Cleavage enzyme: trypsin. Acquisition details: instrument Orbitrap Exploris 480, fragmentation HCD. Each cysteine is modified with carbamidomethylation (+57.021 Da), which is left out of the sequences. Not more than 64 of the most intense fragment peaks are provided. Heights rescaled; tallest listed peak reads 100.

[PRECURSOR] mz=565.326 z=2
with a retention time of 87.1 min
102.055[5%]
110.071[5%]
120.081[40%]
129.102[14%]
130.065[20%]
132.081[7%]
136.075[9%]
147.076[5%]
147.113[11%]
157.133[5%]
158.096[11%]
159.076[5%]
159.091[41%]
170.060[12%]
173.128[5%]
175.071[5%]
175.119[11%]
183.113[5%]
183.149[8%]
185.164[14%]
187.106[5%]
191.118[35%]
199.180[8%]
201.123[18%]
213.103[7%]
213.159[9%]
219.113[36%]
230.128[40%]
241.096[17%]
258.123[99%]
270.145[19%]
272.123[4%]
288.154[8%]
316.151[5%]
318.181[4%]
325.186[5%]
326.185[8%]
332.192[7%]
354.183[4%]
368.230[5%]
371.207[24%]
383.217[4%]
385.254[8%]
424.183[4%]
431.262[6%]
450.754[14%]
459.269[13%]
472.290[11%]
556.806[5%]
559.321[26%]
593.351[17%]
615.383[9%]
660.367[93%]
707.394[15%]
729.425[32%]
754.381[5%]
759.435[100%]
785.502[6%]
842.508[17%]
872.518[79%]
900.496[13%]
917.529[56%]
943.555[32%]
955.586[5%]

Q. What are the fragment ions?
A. 759.435: y7+; 258.123: b2+; 660.367: y6+; 872.518: y8+; 159.091: imm. W; 230.128: a2+; 943.555: y9+; 559.321: y5+; 371.207: b3+; 270.145: int. VTS-H2O; 201.123: int. VT; 185.164: int. IV-CO; 175.119: y1+; 472.290: y4+; 213.159: int. IV; 288.154: int. VTS; 385.254: y3+; 175.071: int. SS; 183.113: int. VT-H2O; 556.806: precursor-NH3++; 368.230: y3-NH3+; 147.076: int. SS-CO; 173.128: int. VT-CO; 272.123: int. SSP

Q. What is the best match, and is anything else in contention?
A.
#1 WAIVTSSPLR | good

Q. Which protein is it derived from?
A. Glycerol phosphatase (RL1988, Q1MHT0, Rhizobium johnstonii), residues 108 to 117 (not unique: other genes encoding it, 16).

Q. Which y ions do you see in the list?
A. y1, y3, y4, y5, y6, y7, y8 and y9.